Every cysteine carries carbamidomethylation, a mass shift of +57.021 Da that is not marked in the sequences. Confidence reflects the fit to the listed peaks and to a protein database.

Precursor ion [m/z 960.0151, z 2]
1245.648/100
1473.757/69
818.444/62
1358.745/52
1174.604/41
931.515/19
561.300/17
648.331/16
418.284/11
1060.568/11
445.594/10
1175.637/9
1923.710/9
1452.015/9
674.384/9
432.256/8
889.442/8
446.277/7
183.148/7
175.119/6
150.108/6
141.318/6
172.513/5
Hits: {"KAFVDIANEIGLSESAVR": 0.99}
Modifications: none
Elemental formula: C84H139N23O28
Calculated monoisotopic mass: 1918.0160 Da
Precursor error: -0.2 ppm
Share of listed intensity explained: 86%
Backbone bonds with an ion: 11 of 17
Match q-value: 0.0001
Protein match: Putative transcriptional regulator, AsnC family (NVIE_016470, A0A060HH57)
Protein positions: 34-51
Neutral mass: 1918.016 Da
Residues whose order the peaks leave open: K1-V4, G11-L12, S15-V17
Peak annotations:
1245.648/100 "y12"
1473.757/69 "y14"
818.444/62 "y8"
1358.745/52 "b13"
1174.604/41 "y11"
931.515/19 "y9"
561.300/17 "b5"
648.331/16 "y6"
418.284/11 "a4"
1060.568/11 "y10"
445.594/10 "unassigned"
1175.637/9 "unassigned"
1923.710/9 "unassigned"
1452.015/9 "unassigned"
674.384/9 "b6"
432.256/8 "y4"
889.442/8 "unassigned"
446.277/7 "b4"
183.148/7 "unassigned"
175.119/6 "y1"
150.108/6 "unassigned"
141.318/6 "unassigned"
172.513/5 "unassigned"

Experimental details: The sample analysed here came from Nitrososphaera viennensis EN76. The study examines how the soil ammonia-oxidizing archaeon Nitrososphaera viennensis responds to copper limitation induced by the chelator TETA. Transcriptomics compared copper-limited and copper-replete cultures. Proteomics covered only two copper-limited cultures harvested on day 13, with no control proteomes. Experimental condition: strain: EN76; material: cells; treatment: copper limitation (TETA chelator); time: 13 days; extract: TRIzol protein extract. Digestion enzyme: trypsin. Instrument | Q Exactive Plus. Processing: isotope clusters collapsed and converted to charge 1; other peaks left as measured.